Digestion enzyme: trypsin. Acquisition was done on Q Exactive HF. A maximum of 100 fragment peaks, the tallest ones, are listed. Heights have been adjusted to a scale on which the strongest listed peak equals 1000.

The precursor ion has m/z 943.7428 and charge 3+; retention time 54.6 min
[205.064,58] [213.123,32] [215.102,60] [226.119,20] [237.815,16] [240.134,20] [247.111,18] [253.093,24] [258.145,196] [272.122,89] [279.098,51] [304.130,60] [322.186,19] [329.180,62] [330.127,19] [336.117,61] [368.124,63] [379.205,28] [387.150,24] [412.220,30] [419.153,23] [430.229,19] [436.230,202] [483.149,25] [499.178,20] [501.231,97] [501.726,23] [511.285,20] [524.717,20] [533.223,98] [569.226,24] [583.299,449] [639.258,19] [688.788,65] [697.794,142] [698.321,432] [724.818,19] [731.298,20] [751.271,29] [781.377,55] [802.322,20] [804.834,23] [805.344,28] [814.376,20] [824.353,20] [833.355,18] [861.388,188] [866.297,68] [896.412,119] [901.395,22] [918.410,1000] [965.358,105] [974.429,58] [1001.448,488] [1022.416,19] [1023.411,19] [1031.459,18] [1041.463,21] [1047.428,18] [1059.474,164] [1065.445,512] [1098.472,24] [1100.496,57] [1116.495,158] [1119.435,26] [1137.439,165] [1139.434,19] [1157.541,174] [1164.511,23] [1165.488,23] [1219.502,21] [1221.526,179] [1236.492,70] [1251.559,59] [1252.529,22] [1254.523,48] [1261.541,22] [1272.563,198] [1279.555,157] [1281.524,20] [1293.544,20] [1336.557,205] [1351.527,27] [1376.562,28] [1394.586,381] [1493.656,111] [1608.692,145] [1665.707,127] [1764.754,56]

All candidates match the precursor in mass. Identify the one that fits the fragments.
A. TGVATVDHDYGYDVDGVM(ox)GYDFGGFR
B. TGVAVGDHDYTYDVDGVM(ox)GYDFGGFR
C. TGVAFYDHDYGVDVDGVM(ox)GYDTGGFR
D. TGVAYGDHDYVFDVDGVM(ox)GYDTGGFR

A. How many b and y ions match? 29 for A, 25 for B, 6 for C and 6 for D.

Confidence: 99%
Ions assigned:
205.064  internal-M(ox)G
215.102  internal-VD
240.134  b3-H2O
247.111  internal-VM(ox)
253.093  internal-DH
258.145  b3
272.122  internal-VDG
279.098  internal-DY
304.130  internal-GVM(ox)
322.186  y2
329.180  b4
330.127  internal-DVD
336.117  internal-DYG
368.124  internal-M(ox)GY
379.205  y3
387.150  internal-DVDG
412.220  b5-H2O
430.229  b5
436.230  y4
499.178  internal-DYGY
511.285  b6-H2O
524.717  y9-NH3 2+
533.223  y9 2+
583.299  y5
688.788  b13-H2O 2+
697.794  b13 2+
698.321  y6
781.377  b8
804.834  b15 2+
824.353  b16-H2O 2+
833.355  b16 2+
861.388  y7
896.412  b9
901.395  y8-NH3
918.410  y8
1001.448  y9-CH4SO
1041.463  b10-H2O
1047.428  y9-H2O
1059.474  b10
1065.445  y9
1098.472  b11-H2O
1116.495  b11
1157.541  y11-CH4SO
1164.511  y10
1221.526  y11
1251.559  a12
1254.523  b24 2+
1261.541  b12-H2O
1272.563  y12-CH4SO
1279.555  b12
1336.557  y12
1376.562  b13-H2O
1394.586  b13
1493.656  b14
1608.692  b15
1665.707  b16
1764.754  b17